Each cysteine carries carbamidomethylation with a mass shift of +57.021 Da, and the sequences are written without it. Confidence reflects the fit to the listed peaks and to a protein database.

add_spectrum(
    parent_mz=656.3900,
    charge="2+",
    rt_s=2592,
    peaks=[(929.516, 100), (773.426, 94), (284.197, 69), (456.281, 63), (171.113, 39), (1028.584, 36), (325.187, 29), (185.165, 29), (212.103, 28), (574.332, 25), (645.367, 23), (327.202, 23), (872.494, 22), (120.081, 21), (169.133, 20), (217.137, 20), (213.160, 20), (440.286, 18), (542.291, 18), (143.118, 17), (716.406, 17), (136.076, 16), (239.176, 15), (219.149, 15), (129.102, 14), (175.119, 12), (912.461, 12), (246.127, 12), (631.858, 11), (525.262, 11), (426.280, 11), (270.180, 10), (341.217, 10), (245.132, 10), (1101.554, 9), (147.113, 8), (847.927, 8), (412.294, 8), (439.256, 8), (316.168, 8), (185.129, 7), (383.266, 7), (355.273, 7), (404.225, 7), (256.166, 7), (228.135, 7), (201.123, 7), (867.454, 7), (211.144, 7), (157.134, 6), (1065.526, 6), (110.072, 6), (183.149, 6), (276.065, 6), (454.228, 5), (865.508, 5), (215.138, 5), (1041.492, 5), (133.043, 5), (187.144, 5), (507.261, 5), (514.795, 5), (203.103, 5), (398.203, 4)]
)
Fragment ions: 143.118 a2 | 157.134 internal AI-CO | 171.113 b2 | 175.119 y1 | 185.129 internal AI | 185.165 internal IV-CO | 213.160 internal IV | 228.135 internal VGA | 256.166 internal VGV | 270.180 internal IVG | 284.197 b3 | 341.217 internal AIVG | 355.273 a4 | 383.266 b4 | 404.225 y4 | 412.294 a5 | 440.286 b5 | 514.795 y12²⁺ | 574.332 y6 | 645.367 y7 | 716.406 y8 | 773.426 y9 | 872.494 y10 | 929.516 y11 | 1028.584 y12
First choice: VAIVGVGAAGLASAR
Assignment confidence: confident
Other contenders: none close
Molecular formula: C57H102N18O17
Theoretical neutral mass: 1310.7670 Da
Matched intensity: 56%
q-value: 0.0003
Species: Psylliodes chrysocephalus

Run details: Organism of origin: Psylliodes chrysocephalus. Sample details: material: whole body, adult females (pool of 4). Cleavage enzyme: trypsin. Acquired on Q Exactive with HCD.